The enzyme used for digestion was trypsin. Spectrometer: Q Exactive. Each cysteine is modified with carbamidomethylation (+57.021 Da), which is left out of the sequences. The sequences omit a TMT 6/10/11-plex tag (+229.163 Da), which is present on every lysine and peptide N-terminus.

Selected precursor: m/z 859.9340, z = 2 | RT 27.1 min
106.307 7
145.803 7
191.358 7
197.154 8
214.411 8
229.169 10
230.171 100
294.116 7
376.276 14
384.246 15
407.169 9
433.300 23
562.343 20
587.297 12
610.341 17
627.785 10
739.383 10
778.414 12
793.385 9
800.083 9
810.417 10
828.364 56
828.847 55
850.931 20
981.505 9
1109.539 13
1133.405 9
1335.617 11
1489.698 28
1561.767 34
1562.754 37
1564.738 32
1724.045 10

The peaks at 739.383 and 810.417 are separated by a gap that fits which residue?
That is a gap of 71.034, so it matches alanine (A) (residue mass 71.037).

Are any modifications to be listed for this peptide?
No.

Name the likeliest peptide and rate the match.
PGPEEAMSEEGK 0.99

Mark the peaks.
230.171 (intact tag), 433.300 (y2), 850.931 (parent-H2O^2), 562.343 (y3), 610.341 (b4), 384.246 (b2), 376.276 (y1), 1109.539 (y8), 778.414 (y5), 1335.617 (y10), 739.383 (b5), 810.417 (b6)